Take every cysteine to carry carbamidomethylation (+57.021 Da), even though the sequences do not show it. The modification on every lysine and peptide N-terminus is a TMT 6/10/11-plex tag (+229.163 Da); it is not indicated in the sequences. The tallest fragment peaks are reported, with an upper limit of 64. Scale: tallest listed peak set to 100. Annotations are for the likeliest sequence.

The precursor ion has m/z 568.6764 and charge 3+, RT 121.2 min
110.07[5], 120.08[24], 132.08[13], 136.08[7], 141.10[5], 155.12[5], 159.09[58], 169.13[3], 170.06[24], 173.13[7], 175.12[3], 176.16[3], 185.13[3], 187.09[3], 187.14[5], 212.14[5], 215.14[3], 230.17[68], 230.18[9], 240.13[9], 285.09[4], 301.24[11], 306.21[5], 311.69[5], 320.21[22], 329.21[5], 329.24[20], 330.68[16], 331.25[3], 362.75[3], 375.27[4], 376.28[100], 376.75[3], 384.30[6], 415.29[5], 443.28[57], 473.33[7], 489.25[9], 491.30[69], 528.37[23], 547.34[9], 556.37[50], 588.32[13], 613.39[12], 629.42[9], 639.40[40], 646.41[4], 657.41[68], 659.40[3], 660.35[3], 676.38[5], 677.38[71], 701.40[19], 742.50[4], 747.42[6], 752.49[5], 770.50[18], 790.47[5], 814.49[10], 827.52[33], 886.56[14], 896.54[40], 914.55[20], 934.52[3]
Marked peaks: 376.28 y1 +K; 491.30 y2 +D; 677.38 y3 +W; 790.47 y4 +I; 934.52 y6 +GS; 329.24 b1 +V; 443.28 b2 +N; 556.37 b3 +L; 657.41 b4 +T; 770.50 b5 +L; 827.52 b6 +G; 914.55 b7 +S; 660.35 y3-17; 330.68 y3-17^2; 639.40 b4-18; 752.49 b5-18; 896.54 b7-18; 301.24 a1; 415.29 a2; 528.37 a3; 629.42 a4; 742.50 a5; 886.56 a7; 187.14 int(LT-28); 215.14 int(LT); 159.09 imm W; 230.17 whole tag
Possible identities:
* VNLTLGSIWDK [0.99]
Mods: only the fixed ones | Elemental formula: C73[13C]8H132N16[15N]2O21 | Precursor mass error: +2.9 ppm | Intensity explained: 74% | Backbone bonds with an ion: 10 of 10 | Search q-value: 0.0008 | Source protein: Isoform 2 of Neutral alpha-glucosidase AB (GANAB, Q14697-2) | Location: 192-202 | Protein's organism: Homo sapiens | Measured neutral mass: 1703.007 Da | Residues whose order the peaks leave open: none

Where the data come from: Sample source (organism): Homo sapiens. The sample: run type: fraction series; material: cells; fraction: 7. Digested with trypsin. Spectra were acquired by HCD fragmentation; the instrument was Q Exactive HF.